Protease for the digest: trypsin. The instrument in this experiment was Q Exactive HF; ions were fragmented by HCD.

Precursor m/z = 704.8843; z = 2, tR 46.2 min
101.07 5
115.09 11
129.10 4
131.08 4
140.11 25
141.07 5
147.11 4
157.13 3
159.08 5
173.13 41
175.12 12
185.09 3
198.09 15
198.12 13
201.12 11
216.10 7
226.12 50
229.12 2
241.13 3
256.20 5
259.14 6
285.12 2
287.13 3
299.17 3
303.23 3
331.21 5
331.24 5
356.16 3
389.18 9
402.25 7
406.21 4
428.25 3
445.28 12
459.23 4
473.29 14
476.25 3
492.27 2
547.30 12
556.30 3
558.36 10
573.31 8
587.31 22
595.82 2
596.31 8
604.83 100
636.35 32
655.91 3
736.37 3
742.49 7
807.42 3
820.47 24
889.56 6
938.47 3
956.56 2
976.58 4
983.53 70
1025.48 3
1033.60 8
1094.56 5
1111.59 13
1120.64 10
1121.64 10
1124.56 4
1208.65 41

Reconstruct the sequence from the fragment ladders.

A neutral mass of 1407.754 Da follows from the precursor at m/z 704.8843 with charge 2+.

y series, read from the C-terminus, starting from water plus a proton (19.018):
y1 175.12: +156.10 = R
y(n) 331.21: +156.09 = a gap that fits R, or G + V (order open)
y(n) 402.25: +71.04 = A
y(n) 473.29: +71.04 = A
y(n) 636.35: +163.06 = Y
y(n) 820.47: +184.12 = a gap that fits A + L/I (order open)
y(n) 983.53: +163.06 = Y
y(n) 1111.59: +128.06 = Q
y(n) 1208.65: +97.06 = P
Subtract the last y ion from the whole peptide (MH+): 200.11 = a gap that fits L/I + S, or T + V (order open)

Combined: (200.11 Da)PQY(184.12 Da)YAA(156.09 Da)R. These steps give only the mass of each gap.

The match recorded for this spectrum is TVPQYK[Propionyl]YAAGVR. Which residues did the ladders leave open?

200.11 Da is TV, whose residues add up to 200.116.
184.12 Da is K[Propionyl], whose residues add up to 184.121.
156.09 Da is GV, whose residues add up to 156.090.
Its calculated mass is 1407.751 Da, and the precursor gives 1407.754.

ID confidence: good
Peaks accounted for: y(1) +R = 175.12; y(3) +GV = 331.21; y(4) +A = 402.25; y(5) +A = 473.29; y(6) +Y = 636.35; y(7) +K[Propionyl] = 820.47; y(8) +Y = 983.53; y(8)²⁺ = 492.27; y(9) +Q = 1111.59; y(9)²⁺ = 556.30; y(10) +P = 1208.65; y(10)²⁺ = 604.83; b(2) +TV = 201.12; y(9)-NH3 = 1094.56; y(10)-NH3²⁺ = 596.31; a(2) = 173.13; internal PQ-CO = 198.12; internal PQ = 226.12; internal AAGV = 299.17; internal PQY = 389.18; internal QYK[Propionyl] = 476.25; internal PQYK[Propionyl] = 573.31; internal PQYK[Propionyl]Y = 736.37; imm(Q) = 101.07